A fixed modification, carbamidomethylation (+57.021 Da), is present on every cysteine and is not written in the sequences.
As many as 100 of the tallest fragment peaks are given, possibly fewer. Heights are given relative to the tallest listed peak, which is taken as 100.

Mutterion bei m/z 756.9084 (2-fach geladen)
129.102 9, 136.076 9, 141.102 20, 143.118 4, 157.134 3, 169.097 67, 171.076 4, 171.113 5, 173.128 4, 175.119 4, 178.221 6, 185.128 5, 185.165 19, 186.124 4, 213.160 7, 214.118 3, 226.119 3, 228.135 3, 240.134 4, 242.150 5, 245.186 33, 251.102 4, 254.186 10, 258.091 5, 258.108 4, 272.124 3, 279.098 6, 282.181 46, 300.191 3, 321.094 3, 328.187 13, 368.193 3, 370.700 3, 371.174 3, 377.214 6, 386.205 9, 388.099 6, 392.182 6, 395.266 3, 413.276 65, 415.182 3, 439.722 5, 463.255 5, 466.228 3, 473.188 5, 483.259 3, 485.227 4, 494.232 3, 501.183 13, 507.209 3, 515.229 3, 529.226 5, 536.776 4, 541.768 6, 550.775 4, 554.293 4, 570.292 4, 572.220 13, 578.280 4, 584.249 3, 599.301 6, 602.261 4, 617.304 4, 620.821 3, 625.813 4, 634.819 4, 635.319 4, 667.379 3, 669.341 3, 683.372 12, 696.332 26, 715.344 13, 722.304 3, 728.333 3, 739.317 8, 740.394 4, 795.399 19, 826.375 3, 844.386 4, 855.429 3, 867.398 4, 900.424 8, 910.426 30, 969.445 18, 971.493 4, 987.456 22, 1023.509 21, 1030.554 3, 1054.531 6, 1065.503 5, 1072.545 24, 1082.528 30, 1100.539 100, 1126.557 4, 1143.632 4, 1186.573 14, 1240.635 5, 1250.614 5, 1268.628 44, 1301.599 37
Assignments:
240.134  b2-NH3
245.186  y2
282.181  IPA internal
368.193  b3-H2O
370.700  b7²⁺
386.205  b3
395.266  y4-H2O
413.276  y4
466.228  b4-NH3
483.259  b4
485.227  b9-H2O²⁺
494.232  b9²⁺
515.229  PSLGC internal
541.768  b10-H2O²⁺
550.775  b10²⁺
570.292  b5
599.301  b11²⁺
602.261  PSLGCS internal
625.813  b12-H2O²⁺
634.819  b12²⁺
635.319  b12²⁺ iso1
683.372  b6
740.394  b7
900.424  b8
969.445  b9-H2O
987.456  b9
1030.554  y10
1072.545  a10
1082.528  b10-H2O
1100.539  b10
1240.635  a12
1250.614  b12-H2O
1268.628  b12
Match: KQEPSLGCSIPAIL (0.99)
Formula: C66H113N17O21S | Bonds covered: 10 of 13 | From protein: C-C motif chemokine 21 (CCL21, O00585) | Observed mass: 1511.802 Da | Order taken from the database: K1-E3

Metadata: Species of origin: Homo sapiens. Proteolysis was carried out with trypsin. Instrument: Orbitrap Fusion Lumos; fragmentation: HCD.